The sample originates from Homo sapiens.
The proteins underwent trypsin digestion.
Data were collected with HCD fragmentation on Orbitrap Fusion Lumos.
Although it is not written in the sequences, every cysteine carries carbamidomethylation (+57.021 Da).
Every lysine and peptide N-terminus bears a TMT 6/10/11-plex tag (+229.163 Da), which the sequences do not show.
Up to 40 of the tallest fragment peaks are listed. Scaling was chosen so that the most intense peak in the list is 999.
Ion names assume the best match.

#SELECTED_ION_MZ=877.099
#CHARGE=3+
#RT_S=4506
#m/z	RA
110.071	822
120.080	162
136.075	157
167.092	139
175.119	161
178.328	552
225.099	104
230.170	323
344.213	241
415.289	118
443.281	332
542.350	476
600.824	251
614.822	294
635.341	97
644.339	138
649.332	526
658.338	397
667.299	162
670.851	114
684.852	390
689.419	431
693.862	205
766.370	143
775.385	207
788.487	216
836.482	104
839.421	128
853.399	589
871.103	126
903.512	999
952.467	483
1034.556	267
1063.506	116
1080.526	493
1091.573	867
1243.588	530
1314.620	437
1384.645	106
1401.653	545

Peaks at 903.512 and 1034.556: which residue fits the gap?
The gap comes to 131.044. The residue that fits is methionine (M), residue mass 131.040.

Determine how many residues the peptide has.
Residues: 21.

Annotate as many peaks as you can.
imm. H at 110.071; imm. F at 120.080; imm. Y at 136.075; y1 at 175.119; internal HS at 225.099; whole tag at 230.170; b1 at 344.213; a2 at 415.289; b2 at 443.281; b3 at 542.350; b9²⁺ at 614.822; b10-H2O²⁺ at 649.332; b10²⁺ at 658.338; y5 at 667.299; b11-H2O²⁺ at 684.852; b4 at 689.419; b11²⁺ at 693.862; y6 at 766.370; b12²⁺ at 775.385; b5 at 788.487; b13²⁺ at 839.421; y7 at 853.399; prec-H2O³⁺ at 871.103; b6 at 903.512; y8 at 952.467; b7 at 1034.556; y9-NH3 at 1063.506; y9 at 1080.526; b8 at 1091.573; y10 at 1243.588; y11 at 1314.620; y12 at 1401.653

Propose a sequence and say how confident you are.
1) NVVFVDMGHSAYQVSVCAFNR [0.99]